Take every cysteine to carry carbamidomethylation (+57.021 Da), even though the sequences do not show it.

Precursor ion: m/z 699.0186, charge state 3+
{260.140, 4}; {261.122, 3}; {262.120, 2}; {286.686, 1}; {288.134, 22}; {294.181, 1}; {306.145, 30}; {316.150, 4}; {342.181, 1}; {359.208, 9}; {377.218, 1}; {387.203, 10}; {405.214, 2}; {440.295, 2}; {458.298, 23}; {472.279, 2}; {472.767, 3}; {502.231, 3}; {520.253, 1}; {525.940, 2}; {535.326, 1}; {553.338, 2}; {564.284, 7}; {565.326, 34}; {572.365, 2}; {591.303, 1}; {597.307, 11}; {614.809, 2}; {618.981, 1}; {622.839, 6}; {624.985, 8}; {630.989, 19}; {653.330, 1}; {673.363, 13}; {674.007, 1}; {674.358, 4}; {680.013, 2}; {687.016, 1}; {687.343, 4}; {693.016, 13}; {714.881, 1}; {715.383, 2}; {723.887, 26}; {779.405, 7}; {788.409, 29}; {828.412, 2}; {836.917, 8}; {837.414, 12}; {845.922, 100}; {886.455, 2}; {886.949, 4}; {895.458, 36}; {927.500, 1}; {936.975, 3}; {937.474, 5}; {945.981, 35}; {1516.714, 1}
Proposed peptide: GFTVDETTDGKGSVEQIRR
How sure: 99%
Close rivals: none
Mods: none
Monoisotopic mass: 2094.0342 Da
Precursor error: -0.1 ppm
Cleavages seen: 11 of 18
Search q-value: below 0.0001
Species: Myxococcus xanthus
Fragment ions: 286.686 is y4++; 288.134 is b3-H2O; 306.145 is b3; 316.150 is internal-TVD; 377.218 is a4; 387.203 is b4-H2O; 405.214 is b4; 472.767 is y8++; 502.231 is b5-H2O; 565.326 is y10++; 572.365 is y4; 597.307 is y16+++; 622.839 is y11++; 630.989 is y17+++; 673.363 is y12++; 680.013 is y18+++; 693.016 is p-H2O+++; 714.881 is y13-H2O++; 715.383 is y13-H2O++ 13C; 723.887 is y13++; 779.405 is y14-H2O++; 788.409 is y14++; 836.917 is y15-H2O++; 837.414 is y15-NH3++; 845.922 is y15++; 886.455 is y16-H2O++; 886.949 is y16-NH3++; 895.458 is y16++; 927.500 is y8-NH3; 936.975 is y17-H2O++; 937.474 is y17-NH3++; 945.981 is y17++

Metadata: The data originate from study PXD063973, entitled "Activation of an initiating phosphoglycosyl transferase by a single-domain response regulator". The sample was prepared from Myxococcus xanthus DK 1622. Recorded for this sample: strain: DK1622 background; material: cells. The sample was digested using trypsin. Fragment spectra were generated by HCD and measured on Orbitrap Exploris 480.